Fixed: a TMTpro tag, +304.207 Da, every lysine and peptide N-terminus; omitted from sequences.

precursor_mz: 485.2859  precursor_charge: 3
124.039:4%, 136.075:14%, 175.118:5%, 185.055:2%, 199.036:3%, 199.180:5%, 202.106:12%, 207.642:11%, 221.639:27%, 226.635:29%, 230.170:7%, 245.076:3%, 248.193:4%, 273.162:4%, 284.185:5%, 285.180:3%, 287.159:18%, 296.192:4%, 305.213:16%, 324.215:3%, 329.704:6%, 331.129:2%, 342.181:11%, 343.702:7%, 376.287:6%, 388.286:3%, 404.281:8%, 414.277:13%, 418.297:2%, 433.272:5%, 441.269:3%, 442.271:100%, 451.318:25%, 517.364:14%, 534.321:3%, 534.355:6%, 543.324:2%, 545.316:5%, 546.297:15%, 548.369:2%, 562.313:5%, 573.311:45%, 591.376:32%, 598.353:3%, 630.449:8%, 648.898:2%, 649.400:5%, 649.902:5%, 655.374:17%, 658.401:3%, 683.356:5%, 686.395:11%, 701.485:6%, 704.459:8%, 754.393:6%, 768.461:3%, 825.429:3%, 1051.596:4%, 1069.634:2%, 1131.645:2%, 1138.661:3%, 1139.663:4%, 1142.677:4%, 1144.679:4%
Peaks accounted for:
451.318  y(1) +K
598.353  y(2) +M[Oxidation]
655.374  y(3) +G
768.461  y(4) +I
442.271  b(1) +H
221.639  b(1)^2
573.311  b(2) +M
287.159  b(2)^2
686.395  b(3) +L
343.702  b(3)^2
534.355  y(2)-CH4SO
591.376  y(3)-CH4SO
704.459  y(4)-CH4SO
414.277  a(1)
545.316  a(2)
658.401  a(3)
305.213  whole tag
Sequence: HMLIGM[Oxidation]K
Match probability: 0.99
Elemental formula: C52[13C]14H114N12[15N]4O15S2; Theoretical neutral mass: 1452.8442 Da; Matched intensity: 56%; Bond coverage: 6 of 6; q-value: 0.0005; From protein: Perilipin-4 (Plin4, O88492); Taxon: Mus musculus; Observed mass: 1452.836 Da

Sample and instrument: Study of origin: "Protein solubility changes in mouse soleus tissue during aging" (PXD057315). Species of origin: Mus musculus. Sample conditions: run type: fraction series; material: soleus muscle; fraction: 30. Protease for the digest: trypsin. MS/MS on Orbitrap Exploris 480, fragmentation by HCD.